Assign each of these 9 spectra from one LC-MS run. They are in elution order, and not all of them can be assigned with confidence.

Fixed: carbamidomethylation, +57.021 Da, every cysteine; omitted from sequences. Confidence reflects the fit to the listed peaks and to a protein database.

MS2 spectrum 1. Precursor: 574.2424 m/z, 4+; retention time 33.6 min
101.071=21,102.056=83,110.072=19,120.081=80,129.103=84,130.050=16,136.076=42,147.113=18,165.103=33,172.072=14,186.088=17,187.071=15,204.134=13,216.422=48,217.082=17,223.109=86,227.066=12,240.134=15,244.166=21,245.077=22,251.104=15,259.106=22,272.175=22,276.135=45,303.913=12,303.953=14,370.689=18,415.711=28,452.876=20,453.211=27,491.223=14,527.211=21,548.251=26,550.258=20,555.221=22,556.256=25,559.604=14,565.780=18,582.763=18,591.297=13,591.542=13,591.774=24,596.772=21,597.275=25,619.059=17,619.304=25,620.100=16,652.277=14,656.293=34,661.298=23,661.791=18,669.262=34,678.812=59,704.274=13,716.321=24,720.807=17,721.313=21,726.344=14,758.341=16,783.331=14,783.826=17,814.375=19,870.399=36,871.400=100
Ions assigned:
129.10  y1-H2O+
102.06  immonium E
656.29  b12++
669.26  y6+
548.25  b10++
591.77  b11++
272.18  a2+
555.22  y5+
101.07  immonium Q
244.17  y2+
721.31  b13++ 13C
110.07  immonium H
582.76  b11-H2O++
147.11  y1+
720.81  b13++
Rank 1: WLHSGRGDDASEEGQNGSS[+79.9663]PK - 75%; else WLHSGRGDDASEEGQNGS[+79.9663]SPK - 10%
Same sequence; the site is what is uncertain.
Species: Mus musculus
Observed mass: 2292.940 Da

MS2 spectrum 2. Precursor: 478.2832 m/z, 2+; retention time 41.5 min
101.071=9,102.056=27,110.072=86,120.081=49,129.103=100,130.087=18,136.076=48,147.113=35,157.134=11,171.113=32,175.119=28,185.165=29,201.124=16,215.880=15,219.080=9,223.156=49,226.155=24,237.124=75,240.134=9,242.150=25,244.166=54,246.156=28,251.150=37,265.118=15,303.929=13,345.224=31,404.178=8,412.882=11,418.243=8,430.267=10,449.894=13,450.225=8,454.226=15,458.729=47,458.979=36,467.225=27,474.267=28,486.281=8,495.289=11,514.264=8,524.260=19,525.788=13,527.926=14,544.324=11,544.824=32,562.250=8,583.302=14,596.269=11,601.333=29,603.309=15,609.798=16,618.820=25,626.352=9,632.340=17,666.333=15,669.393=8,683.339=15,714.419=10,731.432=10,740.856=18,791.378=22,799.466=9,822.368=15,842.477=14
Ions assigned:
129.10  y1-H2O+
244.17  y2+
147.11  y1+
171.11  b2+
601.33  y5+
242.15  b3+
226.16  y2-H2O+
130.09  y1-NH3+
842.48  y8+
714.42  y6+
Rank 1: LGAIAK[+43.0058]DPK - 40%
Observed mass: 954.552 Da

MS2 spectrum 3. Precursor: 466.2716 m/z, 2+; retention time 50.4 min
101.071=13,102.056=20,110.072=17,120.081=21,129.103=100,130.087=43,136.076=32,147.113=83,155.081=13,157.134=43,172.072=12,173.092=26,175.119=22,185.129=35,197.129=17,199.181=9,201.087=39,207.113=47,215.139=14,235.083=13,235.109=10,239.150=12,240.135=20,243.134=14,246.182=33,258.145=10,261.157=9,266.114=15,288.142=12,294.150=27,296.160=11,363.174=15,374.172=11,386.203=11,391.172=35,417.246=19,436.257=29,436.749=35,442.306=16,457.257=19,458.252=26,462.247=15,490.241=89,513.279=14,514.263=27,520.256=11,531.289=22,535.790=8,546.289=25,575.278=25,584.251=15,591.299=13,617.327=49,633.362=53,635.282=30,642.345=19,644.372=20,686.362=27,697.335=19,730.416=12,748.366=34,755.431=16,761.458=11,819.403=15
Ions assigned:
129.10  y1-H2O+
490.24  b5+
147.11  y1+
130.09  y1-NH3+
391.17  b4+
246.18  y2+
686.36  b7+
294.15  b6++
110.07  immonium H
442.31  y4+
462.25  a5+
235.08  b2+
Rank 1: HN[-17.0265]GVVPVVK - 70%
Observed mass: 930.529 Da

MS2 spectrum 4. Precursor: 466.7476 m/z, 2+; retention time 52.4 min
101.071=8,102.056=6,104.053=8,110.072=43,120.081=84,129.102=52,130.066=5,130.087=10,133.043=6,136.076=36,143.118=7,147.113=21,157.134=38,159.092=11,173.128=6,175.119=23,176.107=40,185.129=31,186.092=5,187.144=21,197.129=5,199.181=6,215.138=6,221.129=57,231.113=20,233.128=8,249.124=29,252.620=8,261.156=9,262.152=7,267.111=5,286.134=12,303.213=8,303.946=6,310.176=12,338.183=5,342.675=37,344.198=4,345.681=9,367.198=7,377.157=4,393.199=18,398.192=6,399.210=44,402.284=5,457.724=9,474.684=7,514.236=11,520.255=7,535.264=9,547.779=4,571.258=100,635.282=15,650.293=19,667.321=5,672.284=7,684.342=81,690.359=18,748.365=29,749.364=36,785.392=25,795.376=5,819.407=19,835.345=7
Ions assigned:
129.10  y1-H2O+
157.13  a2+
185.13  b2+
748.37  y7+
147.11  y1+
819.41  y8+
635.28  y6+
130.09  y1-NH3+
261.16  y3+
520.26  y5+
133.04  immonium C(cam)
Rank 1: LALN[+0.9840]CVGGK - 90%
Mods: deamidation on N4
Chemical formula: C39H69N11O13S
Error: +1.0 ppm
Bonds covered: 6 of 8
Species: Mus musculus
Observed mass: 931.481 Da
Order not fixed by the main ion series: C5-V6

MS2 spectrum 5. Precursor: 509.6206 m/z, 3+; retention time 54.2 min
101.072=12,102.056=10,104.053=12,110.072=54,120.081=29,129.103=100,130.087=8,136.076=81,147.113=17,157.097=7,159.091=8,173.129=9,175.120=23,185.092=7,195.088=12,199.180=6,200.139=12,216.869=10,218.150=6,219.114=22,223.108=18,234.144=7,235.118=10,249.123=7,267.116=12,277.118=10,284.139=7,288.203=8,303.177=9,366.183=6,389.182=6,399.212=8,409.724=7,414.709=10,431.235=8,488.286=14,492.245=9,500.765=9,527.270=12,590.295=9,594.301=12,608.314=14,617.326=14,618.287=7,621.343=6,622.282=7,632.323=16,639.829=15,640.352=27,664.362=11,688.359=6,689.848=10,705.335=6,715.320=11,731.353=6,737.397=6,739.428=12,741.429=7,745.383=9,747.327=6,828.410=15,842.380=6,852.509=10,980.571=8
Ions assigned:
136.08  immonium Y
110.07  immonium H
640.35  y5+
175.12  y1+
739.43  y6+
527.27  y4+
200.14  b2+
101.07  immonium Q
664.36  y11++
852.51  y7+
399.21  y3+
980.57  y8+
389.18  int PYQ
Rank 1: AKSPYQLVLQHSR - 99%
Mods: none
Chemical formula: C68H111N21O19
Error: +2.3 ppm
Bonds covered: 8 of 12
Species: Mus musculus
Observed mass: 1525.840 Da
Order not fixed by the main ion series: A1-K2, S3-Y5, H11-S12

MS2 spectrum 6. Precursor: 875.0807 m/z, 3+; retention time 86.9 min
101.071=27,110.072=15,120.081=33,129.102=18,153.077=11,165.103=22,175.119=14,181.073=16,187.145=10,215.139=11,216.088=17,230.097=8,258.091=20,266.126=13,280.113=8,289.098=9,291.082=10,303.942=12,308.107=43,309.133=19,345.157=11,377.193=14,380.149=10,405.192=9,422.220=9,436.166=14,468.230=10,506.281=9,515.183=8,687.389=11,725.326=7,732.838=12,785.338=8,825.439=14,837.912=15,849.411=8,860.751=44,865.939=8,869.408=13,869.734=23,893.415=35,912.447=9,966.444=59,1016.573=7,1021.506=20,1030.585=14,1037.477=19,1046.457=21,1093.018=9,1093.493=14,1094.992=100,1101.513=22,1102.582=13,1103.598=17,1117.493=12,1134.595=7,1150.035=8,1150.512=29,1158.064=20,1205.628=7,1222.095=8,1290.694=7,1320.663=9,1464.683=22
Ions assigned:
893.42  y8+
1150.51  b20-H2O++
101.07  immonium Q
869.73  p-NH3+++ 13C
1101.51  y19++
1021.51  y9+
1158.06  y20++
1037.48  y18++
309.13  b2+
181.07  b1+
110.07  immonium H
175.12  y1+
869.41  p-NH3+++
153.08  a1+
1093.02  y19-NH3++
506.28  y4+
912.45  y16++
1320.66  y12+
422.22  b3+
405.19  b3-NH3+
1222.10  y21++
1205.63  y11+
1134.60  y10+
Rank 1: [+43.0058]-HQIQSYTCEIDALKGTNDSLMR - 90%
Mods: carbamylation on the N-terminus
Chemical formula: C108H175N33O39S2
Error: +1.4 ppm
Bonds covered: 12 of 21
Species: Mus musculus
Observed mass: 2622.220 Da
Order not fixed by the main ion series: S5-Y6, T7-I10, G15-D18, S19-M21

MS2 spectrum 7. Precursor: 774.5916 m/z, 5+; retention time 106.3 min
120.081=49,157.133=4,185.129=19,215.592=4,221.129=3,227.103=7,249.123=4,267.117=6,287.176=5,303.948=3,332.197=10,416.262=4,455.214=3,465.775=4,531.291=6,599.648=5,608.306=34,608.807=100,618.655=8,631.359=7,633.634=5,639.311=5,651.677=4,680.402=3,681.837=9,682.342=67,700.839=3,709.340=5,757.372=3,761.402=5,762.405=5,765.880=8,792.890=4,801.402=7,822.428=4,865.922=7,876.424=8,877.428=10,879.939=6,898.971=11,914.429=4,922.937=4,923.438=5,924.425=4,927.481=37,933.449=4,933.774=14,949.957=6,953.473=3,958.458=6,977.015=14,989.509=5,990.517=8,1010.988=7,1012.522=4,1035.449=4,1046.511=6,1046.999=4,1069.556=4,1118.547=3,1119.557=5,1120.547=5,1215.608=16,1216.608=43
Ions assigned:
120.08  immonium F
927.48  y17++
977.02  y18++
898.97  y16++
618.66  y17+++
765.88  b13++
801.40  b14++
865.92  b15++
958.46  b17++
949.96  b17-NH3++
599.65  y16+++
709.34  b12++
639.31  b17+++
923.44  b8-NH3+
465.78  y8++
914.43  b16-NH3++
792.89  b14-NH3++
1069.56  y20++
922.94  b16++
651.68  y18+++
757.37  b13-NH3++
680.40  y6+
Rank 1: QGFKDNLHAVFCLAENAVGPNATRPDDIHLLYSGK selected as M+1 - 90%
Mods: only the fixed ones
Chemical formula: C171H263N49O52S
Bonds covered: 10 of 34
Species: Mus musculus
Observed mass: 3867.922 Da (M+1 peak)
Order not fixed by the main ion series: Q1-C12, P20-D27, I28-H29, L30-K35

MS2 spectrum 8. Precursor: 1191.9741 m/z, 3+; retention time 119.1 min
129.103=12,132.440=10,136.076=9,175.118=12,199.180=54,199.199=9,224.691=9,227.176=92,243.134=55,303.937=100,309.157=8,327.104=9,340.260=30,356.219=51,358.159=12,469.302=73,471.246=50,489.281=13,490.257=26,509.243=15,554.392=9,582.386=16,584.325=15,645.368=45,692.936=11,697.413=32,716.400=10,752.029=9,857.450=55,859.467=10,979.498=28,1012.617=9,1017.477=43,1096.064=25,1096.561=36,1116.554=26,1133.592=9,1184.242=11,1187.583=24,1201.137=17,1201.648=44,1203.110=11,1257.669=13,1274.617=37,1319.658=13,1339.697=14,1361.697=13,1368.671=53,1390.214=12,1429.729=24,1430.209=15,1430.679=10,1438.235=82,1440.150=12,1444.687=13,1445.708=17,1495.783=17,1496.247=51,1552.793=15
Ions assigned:
227.18  b2+
469.30  b4+
857.45  y9+
243.13  int LE
199.18  a2+
1496.25  y29++
356.22  int ILE
471.25  int LELD
645.37  y7+
1017.48  y10+
1274.62  y13+
1096.56  y22++
697.41  b6+
340.26  b3+
1116.55  y11+
1429.73  y28-H2O++
1187.58  y12+
582.39  b5+
1430.21  y28-NH3++
1552.79  y30++
509.24  y10++
1339.70  y26++
489.28  y5+
1390.21  y27++
175.12  y1+
358.16  int ELD
554.39  a5+
Rank 1: LILELDPTFEPIPTHLN[+0.9840]ALGISAVCPDGVGSGLR selected as M+1 - 80%; else LILELDPTFEPIPTHLNALGISAVCPDGVGSGLR selected as M+2 - 10%
A deamidated peptide is hard to tell from a heavier isotope of the unmodified one.
Species: Mus musculus
Observed mass: 3572.900 Da (M+1 peak)

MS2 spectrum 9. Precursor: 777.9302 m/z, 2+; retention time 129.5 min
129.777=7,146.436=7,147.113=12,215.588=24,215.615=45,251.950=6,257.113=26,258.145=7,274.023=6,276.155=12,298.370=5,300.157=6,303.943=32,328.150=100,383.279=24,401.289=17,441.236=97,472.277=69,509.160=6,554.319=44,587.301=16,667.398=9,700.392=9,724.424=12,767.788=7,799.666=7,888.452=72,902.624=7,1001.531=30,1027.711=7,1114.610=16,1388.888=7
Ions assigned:
328.15  b3+
441.24  b4+
888.45  y8+
472.28  y4+
554.32  b5+
1001.53  y9+
257.11  b2+
587.30  y5+
1114.61  y10+
724.42  b7+
147.11  y1+
276.16  y2+
667.40  b6+
700.39  y6+
258.15  y2-H2O+
300.16  a3+
Rank 1: [+27.9949]-DLAILLGMLDPVEK - 90%
Mods: formylation on the N-terminus
Chemical formula: C70H119N15O22S
Error: +5.4 ppm
Bonds covered: 11 of 13
Species: Mus musculus
Observed mass: 1553.846 Da
Order not fixed by the main ion series: D1-L2, P11-V12

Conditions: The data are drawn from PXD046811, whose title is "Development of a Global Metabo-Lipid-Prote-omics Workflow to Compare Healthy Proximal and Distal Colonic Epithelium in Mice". Source organism: Mus musculus. Sample details: genotype: wild type; health: healthy. Proteins were cut into peptides with trypsin. How were the spectra acquired? On Q Exactive HF-X, using HCD.